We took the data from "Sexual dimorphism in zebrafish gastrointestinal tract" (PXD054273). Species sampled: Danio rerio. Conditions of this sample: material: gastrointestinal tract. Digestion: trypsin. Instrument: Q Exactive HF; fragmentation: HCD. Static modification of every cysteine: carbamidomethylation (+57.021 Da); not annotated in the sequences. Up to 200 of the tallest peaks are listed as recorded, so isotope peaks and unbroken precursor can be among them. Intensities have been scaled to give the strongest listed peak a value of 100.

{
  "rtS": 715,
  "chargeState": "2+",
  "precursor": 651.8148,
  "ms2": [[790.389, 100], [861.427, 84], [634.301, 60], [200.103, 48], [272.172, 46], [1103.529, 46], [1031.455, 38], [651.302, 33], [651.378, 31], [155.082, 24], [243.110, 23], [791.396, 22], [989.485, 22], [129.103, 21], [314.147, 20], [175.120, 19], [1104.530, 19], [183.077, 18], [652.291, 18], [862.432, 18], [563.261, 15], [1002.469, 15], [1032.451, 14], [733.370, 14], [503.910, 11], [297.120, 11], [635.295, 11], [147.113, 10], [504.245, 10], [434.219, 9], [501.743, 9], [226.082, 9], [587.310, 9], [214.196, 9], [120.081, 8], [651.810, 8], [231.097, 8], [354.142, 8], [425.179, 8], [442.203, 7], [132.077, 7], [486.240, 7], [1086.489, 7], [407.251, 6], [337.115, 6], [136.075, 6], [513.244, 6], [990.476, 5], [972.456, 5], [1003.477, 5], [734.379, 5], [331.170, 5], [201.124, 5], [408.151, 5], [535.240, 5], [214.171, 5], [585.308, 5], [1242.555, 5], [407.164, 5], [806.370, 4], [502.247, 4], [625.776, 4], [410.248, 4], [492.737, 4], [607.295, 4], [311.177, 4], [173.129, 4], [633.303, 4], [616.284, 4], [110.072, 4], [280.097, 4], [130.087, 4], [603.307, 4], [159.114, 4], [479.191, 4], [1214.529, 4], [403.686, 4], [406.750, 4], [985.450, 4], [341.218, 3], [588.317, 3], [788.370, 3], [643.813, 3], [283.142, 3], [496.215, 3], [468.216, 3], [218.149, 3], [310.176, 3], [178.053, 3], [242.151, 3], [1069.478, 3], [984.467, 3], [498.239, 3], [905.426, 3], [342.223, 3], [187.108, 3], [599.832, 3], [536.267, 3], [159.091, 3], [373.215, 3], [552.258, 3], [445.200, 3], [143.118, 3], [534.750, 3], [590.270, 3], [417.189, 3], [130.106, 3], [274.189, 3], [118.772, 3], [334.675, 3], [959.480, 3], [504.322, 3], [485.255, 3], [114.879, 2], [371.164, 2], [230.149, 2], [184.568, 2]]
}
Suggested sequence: AQNQAGVAECVR
P(correct): 0.99
Competing matches: -
Modifications: only the fixed ones
Formula: C51H87N19O19S
Monoisotopic mass: 1301.6146 Da
Precursor mass error: +0.3 ppm
Cleavages seen: 10 of 11
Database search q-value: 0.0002
Protein match: Zgc:92481 (vwa5a, Q66HV5)
Organism: Danio rerio
Fragment annotation: 175.120 (y_1), 274.189 (y_2), 434.219 (y_3), 563.261 (y_4), 634.301 (y_5), 733.370 (y_6), 790.389 (y_7), 861.427 (y_8), 989.485 (y_9), 1103.529 (y_10), 200.103 (b_2), 314.147 (b_3), 442.203 (b_4), 513.244 (b_5), 417.189 (y_3-NH3), 616.284 (y_5-H2O), 972.456 (y_9-NH3), 486.240 (y_9-H2O++), 1086.489 (y_10-NH3), 607.295 (y_11-H2O++), 183.077 (b_2-NH3), 297.120 (b_3-NH3), 425.179 (b_4-NH3), 496.215 (b_5-NH3), 243.110 (internal QN), 734.379 (y_6 iso1), 791.396 (y_7 iso1), 862.432 (y_8 iso1), 1104.530 (y_10 iso1)